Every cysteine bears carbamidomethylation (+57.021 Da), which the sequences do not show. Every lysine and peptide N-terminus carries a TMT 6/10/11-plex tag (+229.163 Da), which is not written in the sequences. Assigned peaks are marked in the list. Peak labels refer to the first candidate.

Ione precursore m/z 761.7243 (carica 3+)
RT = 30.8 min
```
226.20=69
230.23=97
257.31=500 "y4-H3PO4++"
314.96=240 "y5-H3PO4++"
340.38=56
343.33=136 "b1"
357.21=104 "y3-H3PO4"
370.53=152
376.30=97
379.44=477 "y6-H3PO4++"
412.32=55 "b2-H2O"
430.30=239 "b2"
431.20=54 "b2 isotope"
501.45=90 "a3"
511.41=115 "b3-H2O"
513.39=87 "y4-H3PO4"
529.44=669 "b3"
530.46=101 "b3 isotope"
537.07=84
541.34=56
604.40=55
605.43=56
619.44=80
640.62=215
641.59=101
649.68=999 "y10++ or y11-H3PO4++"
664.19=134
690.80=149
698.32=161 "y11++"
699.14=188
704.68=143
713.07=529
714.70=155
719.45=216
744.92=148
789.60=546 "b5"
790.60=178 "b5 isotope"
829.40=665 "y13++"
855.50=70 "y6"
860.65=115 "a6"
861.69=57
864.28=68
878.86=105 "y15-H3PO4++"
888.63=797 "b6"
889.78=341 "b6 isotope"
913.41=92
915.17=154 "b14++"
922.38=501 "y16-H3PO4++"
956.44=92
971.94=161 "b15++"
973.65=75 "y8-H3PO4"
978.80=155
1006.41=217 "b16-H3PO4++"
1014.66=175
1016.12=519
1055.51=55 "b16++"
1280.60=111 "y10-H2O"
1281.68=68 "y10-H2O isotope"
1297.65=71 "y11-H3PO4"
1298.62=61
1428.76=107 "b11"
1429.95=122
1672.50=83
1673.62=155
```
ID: LSVPYVPQVTDEDRLS(ph)R
Probability correct: 0.99
Chemical formula: C94[13C]4H161N25[15N]O34P; Calculated mass: 2282.1511 Da; Precursor mass error: +0.0 ppm; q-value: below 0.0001; From protein: Protein EFR3 homolog A (EFR3A, Q14156); Residues the ladder does not order: P7-D11, E12-R14

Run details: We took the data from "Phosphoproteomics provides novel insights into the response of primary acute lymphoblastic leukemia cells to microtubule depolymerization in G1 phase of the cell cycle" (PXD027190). The sample comes from Homo sapiens. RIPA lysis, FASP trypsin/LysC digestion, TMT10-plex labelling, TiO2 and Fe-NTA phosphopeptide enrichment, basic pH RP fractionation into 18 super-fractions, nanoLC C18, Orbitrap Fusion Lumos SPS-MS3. The digest was prepared with trypsin. Data acquired on Orbitrap Fusion Lumos. Expect fragment mass errors of up to 0.5 m/z.